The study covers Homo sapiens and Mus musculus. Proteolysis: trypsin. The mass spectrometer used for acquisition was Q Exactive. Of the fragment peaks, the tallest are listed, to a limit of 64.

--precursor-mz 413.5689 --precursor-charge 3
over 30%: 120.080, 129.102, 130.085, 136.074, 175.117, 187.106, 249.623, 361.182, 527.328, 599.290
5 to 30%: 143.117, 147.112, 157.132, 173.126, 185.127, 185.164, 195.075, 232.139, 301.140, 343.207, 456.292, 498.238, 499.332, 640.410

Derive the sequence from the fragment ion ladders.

The precursor is at m/z 413.5689, its charge is 3+, and its neutral mass is 1237.685 Da.

y series from the C-terminal end, starting value H2O + H+ (19.018):
y1 175.117: +156.099 = R
y2 232.139: +57.022 = G
y3 361.182: +129.043 = E
y4 498.238: +137.056 = H
y5 599.290: +101.052 = T
What remains between the final y ion and the whole peptide (MH+)? 639.40 = unidentified residues

b ions in order from the N-terminus, measured from a proton (1.007):
b? 343.207: +342.200 = a gap that could be R + W
b? 456.292: +113.085 = L/I
b? 527.328: +71.036 = A
b? 640.410: +113.082 = L/I

Combined: (342.200 Da)LALTHEGR. These steps give only the mass of each gap. L stands for leucine or isoleucine, which have the same mass.

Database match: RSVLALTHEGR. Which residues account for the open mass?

- RSV: calculated 342.202, observed 342.200
Calculated mass 1237.689 Da; observed 1237.685 Da.

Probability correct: 0.99
Peak assignments: LA-CO internal (157.132), y1 (175.117), LA internal (185.127), SV internal (187.106), y2 (232.139), y4(2+) (249.623), b3 (343.207), y3 (361.182), b4 (456.292), y4 (498.238), a5 (499.332), b5 (527.328), y5 (599.290), b6 (640.410)